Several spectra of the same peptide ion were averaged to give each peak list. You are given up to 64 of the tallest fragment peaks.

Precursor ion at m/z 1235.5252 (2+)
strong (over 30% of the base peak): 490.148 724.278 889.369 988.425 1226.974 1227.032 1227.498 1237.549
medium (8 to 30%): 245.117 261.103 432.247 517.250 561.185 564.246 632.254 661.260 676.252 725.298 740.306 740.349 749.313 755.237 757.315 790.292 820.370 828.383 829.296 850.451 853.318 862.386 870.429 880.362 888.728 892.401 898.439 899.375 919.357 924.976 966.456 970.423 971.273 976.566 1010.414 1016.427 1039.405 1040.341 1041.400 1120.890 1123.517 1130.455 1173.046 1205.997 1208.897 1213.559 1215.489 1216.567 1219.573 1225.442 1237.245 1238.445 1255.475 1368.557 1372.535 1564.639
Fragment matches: 564.25 [y4] | 724.28 [y5] | 853.32 [y6] | 1039.41 [y7] | 1255.48 [y9] | 1368.56 [y10] | 490.15 [b4] | 676.25 [b6] | 790.29 [b7] | 889.37 [b8] | 988.43 [b9] | 1238.45 [y9-NH3] | 1564.64 [y12-NH3] | 970.42 [b9-H2O] | 1226.97 [prec-NH3++]
First choice: VC[+57.0215]DDSVNVVNLDTWEC[+57.0215]TC[+57.0215]QR
Confidence: near certain
Monoisotopic mass: 2469.0359 Da | Share of listed intensity explained: 32%

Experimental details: Sampled organism(s): Zea mays. Fragmentation | CID.